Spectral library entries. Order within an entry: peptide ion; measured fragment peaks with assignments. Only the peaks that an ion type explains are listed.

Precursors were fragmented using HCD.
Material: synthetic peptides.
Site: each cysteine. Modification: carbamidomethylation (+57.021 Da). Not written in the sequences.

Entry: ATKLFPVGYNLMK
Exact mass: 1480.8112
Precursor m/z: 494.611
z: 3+
m/z | intensity | assignment
120.081 | 3 | F immonium
129.102 | 2 | y1-H2O
136.076 | 2 | Y immonium
145.097 | 1 | a2
147.113 | 2 | y1
173.092 | 2 | b2
278.152 | 2 | y2
281.173 | 2 | b5^2
320.694 | 3 | b6-H2O^2
329.699 | 64 | b6^2
334.675 | 2 | y5^2
335.134 | 1 | int. GYN
363.186 | 4 | y6^2
370.228 | 2 | b7-H2O^2
379.234 | 7 | b7^2
389.256 | 1 | int. KLF
391.239 | 1 | y3
407.745 | 2 | b8^2
414.270 | 2 | b4
448.219 | 1 | int. GYNL
461.246 | 18 | y8^2
488.608 | 3 | precursor-H2O^3
505.280 | 7 | y4
533.343 | 2 | a5
534.776 | 1 | y9^2
543.329 | 2 | b5-H2O
561.339 | 39 | b5
655.370 | 6 | y11^2
658.392 | 10 | b6
668.343 | 9 | y5
705.893 | 5 | y12^2
725.364 | 100 | y6
757.461 | 4 | b7
814.480 | 2 | b8
824.433 | 12 | y7
921.487 | 3 | y8
$$$$
Confidence: near certain

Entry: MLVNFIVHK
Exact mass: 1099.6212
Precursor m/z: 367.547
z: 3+
m/z | intensity | assignment
104.053 | 52 | M immonium
110.071 | 17 | H immonium
120.081 | 47 | F immonium
129.102 | 19 | y1-H2O
130.086 | 3 | y1-NH3
147.113 | 29 | y1
185.165 | 59 | int. LV-CO
213.159 | 22 | int. LV
214.118 | 19 | int. VN
217.137 | 100 | a2
237.135 | 29 | int. VH
245.131 | 26 | b2
248.666 | 8 | y4^2
284.172 | 30 | y2
327.204 | 7 | int. LVN
361.544 | 6 | precursor-H2O^3
365.228 | 6 | y3-H2O
379.221 | 28 | y6^2
383.239 | 87 | y3
420.248 | 16 | y7-NH3^2
428.754 | 81 | y7^2
441.215 | 7 | b4-NH3
458.244 | 17 | b4
474.273 | 8 | int. LVNF
485.297 | 85 | y8^2
496.326 | 29 | y4
605.309 | 19 | b5
643.388 | 42 | y5
757.435 | 82 | y6
856.506 | 11 | y7
$$$$
Confidence: near certain

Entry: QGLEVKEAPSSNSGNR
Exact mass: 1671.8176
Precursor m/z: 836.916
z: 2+
m/z | intensity | assignment
299.171 | 1 | b3
410.203 | 1 | b4-H2O
411.187 | 3 | b4-NH3
428.214 | 3 | b4
510.255 | 1 | b5-NH3
527.282 | 2 | b5
573.779 | 2 | y11^2
623.312 | 2 | y12^2
687.835 | 1 | y13^2
744.376 | 2 | y14^2
766.407 | 1 | b7-H2O
767.393 | 2 | b7-NH3
772.884 | 1 | y15^2
784.418 | 2 | b7
818.375 | 15 | y8
827.910 | 40 | precursor-H2O^2
828.403 | 100 | precursor-NH3^2
855.457 | 4 | b8
889.412 | 9 | y9
1018.454 | 10 | y10
1146.549 | 8 | y11
1245.619 | 4 | y12
1374.667 | 1 | y13
$$$$
Confidence: near certain